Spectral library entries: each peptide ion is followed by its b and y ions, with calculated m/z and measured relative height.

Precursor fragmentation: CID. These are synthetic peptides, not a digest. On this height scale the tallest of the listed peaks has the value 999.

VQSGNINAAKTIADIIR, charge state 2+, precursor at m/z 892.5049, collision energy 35
288.20	64	y2
315.17	39	b3
372.19	23	b4
401.29	502	y3
465.29	22	y8²⁺
486.23	66	b5
492.27	45	b10²⁺
500.81	52	y9²⁺
516.31	212	y4
536.33	38	y10²⁺
587.35	358	y5
593.35	89	y11²⁺
599.31	152	b6
599.33	152	b12²⁺
700.44	368	y6
706.91	132	y13²⁺
713.36	109	b7
735.43	257	y14²⁺
778.94	609	y15²⁺
784.39	159	b8
801.48	999	y7
805.45	46	b16²⁺
855.43	278	b9
929.58	702	y8
983.53	55	b10
1000.61	594	y9
1071.65	568	y10
1084.57	118	b11
1185.69	872	y11
1197.66	128	b12
1268.70	88	b13
1298.78	234	y12
1383.72	350	b14
1412.82	53	y13
1469.84	71	y14
1496.81	78	b15
1556.88	248	y15
1609.89	167	b16

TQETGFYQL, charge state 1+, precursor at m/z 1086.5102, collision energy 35
359.16	36	b3
423.22	92	y3
460.20	28	b4
517.23	61	b5
570.29	92	y4
627.31	96	y5
664.29	429	b6
728.36	509	y6
827.36	778	b7
857.40	404	y7
955.42	999	b8
985.46	14	y8

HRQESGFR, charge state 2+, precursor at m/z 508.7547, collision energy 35
175.12	773	y1
276.14	61	b4²⁺
294.17	280	b2
298.15	30	y5²⁺
319.65	34	b5²⁺
322.19	100	y2
348.16	111	b6²⁺
362.17	720	y6²⁺
379.21	121	y3
421.70	999	b7²⁺
422.23	539	b3
440.23	86	y7²⁺
551.27	56	b4
595.28	98	y5
638.30	378	b5
695.32	43	b6
723.34	26	y6
842.39	384	b7

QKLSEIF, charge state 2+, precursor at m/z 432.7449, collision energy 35
166.09	999	y1
229.14	5	b4²⁺
257.16	11	b2
279.17	192	y2
293.66	5	b5²⁺
350.21	249	b6²⁺
368.72	2	y6²⁺
370.24	32	b3
408.21	36	y3
457.28	26	b4
495.24	30	y4
586.32	109	b5
608.33	124	y5
699.40	854	b6
736.42	15	y6

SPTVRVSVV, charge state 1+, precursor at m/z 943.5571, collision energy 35
286.14	13	b3
304.19	7	y3
385.21	58	b4
403.26	8	y4
541.31	537	b5
559.36	131	y5
640.38	114	b6
658.42	169	y6
727.41	230	b7
759.47	153	y7
826.48	999	b8
856.53	59	y8